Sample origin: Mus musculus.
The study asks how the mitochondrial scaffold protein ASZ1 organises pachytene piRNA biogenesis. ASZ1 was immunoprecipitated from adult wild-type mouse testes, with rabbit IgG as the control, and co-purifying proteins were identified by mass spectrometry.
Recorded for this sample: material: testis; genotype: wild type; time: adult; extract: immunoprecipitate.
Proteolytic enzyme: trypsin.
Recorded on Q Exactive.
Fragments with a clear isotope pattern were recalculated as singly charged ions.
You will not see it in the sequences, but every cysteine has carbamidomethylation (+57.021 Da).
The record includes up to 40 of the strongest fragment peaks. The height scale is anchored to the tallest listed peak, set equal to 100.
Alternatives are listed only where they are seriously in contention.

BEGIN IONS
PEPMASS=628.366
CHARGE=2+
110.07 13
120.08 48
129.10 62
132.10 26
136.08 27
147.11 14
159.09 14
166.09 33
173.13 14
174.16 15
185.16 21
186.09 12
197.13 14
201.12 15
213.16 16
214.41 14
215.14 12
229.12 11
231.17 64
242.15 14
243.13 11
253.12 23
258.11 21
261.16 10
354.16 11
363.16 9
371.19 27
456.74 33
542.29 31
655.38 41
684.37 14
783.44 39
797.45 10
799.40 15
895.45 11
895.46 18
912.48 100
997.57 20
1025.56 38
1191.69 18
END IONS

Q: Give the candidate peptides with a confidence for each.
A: LDKGQIQEIVL
Probability: 99%

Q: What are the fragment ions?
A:
b(8)	912.48
y(2)	231.17
b(6)	655.38
b(7)	783.44
b(9)	1025.56
b(8)^2	456.74
b(5)	542.29
internal IQE	371.19
y(1)	132.10
internal QE	258.11
a(9)	997.57
y(2)-H2O	213.16
a(2)	201.12
internal QI	242.15
internal GQ	186.09
internal EI-CO	215.14
internal EI	243.13
b(8)-NH3	895.45
b(2)	229.12

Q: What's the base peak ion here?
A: m/z 912.48 is due to b(8), that is, the first 8 residues (LDKGQIQE), charge 1+.